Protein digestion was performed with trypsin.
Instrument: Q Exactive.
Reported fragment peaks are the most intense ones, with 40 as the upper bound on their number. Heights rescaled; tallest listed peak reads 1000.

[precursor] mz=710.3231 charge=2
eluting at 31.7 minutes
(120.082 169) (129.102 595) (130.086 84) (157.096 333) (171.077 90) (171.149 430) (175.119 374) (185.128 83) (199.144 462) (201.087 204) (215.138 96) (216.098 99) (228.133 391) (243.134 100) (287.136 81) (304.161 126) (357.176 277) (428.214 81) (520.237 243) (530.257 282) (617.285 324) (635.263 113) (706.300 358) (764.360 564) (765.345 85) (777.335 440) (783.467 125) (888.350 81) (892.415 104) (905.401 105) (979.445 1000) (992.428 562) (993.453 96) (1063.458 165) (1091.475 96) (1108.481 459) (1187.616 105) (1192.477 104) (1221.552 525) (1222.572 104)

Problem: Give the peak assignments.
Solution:
175.119: y1
304.161: y2
520.237: y4
635.263: y5
706.300: y6
777.335: y7
905.401: y8
992.428: y9
1063.458: y10
157.096: b1
228.133: b2
357.176: b3
428.214: b4
287.136: y2-NH3
129.102: a1
201.087: internal AE
216.098: internal SQ

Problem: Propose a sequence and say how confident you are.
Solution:
1. (+43.01)-LAEASQAADESER, 85%

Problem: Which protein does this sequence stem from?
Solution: Uncharacterized protein LOC408583 isoform X3 (LOC408583, A0A7M7MWN8), residues 311 to 323.

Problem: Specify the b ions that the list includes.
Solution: b1, b2, b3 and b4.

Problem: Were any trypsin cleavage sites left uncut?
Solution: No missed cleavages.

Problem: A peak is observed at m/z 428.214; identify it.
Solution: Ion b4 is the peak at m/z 428.214: the first 4 residues (LAEA), charge 1+.